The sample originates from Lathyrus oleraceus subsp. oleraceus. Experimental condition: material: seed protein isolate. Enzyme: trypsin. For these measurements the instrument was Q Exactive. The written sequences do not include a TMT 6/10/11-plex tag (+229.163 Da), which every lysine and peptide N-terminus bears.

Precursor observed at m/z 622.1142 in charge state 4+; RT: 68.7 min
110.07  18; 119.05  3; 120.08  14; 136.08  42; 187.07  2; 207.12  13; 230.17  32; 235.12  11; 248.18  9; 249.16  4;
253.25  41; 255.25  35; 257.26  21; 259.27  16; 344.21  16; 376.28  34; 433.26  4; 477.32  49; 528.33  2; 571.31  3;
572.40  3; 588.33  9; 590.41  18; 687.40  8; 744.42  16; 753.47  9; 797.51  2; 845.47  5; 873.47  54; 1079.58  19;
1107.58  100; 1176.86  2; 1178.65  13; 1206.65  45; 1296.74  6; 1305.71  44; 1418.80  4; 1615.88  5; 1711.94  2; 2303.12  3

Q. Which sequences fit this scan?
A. NPFVGEPHVVLSQVYLTK [0.99]

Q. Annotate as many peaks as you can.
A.
376.28,y1
477.32,y2
590.41,y3
753.47,y4
344.21,b1
588.33,b3
687.40,b4
744.42,b5
873.47,b6
1107.58,b8
1206.65,b9
1305.71,b10
1418.80,b11
572.40,y3-H2O
571.31,b3-NH3
1615.88,b13-H2O
845.47,a6
1079.58,a8
1178.65,a9
187.07,internal GE
207.12,internal PH-CO
235.12,internal PH
433.26,internal PHVV
110.07,imm(H)
120.08,imm(F)
136.08,imm(Y)
230.17,cleaved tag

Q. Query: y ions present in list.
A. y1, y2, y3 and y4.

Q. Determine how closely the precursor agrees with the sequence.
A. theoretical_mz=622.1109; error=+5.3 ppm.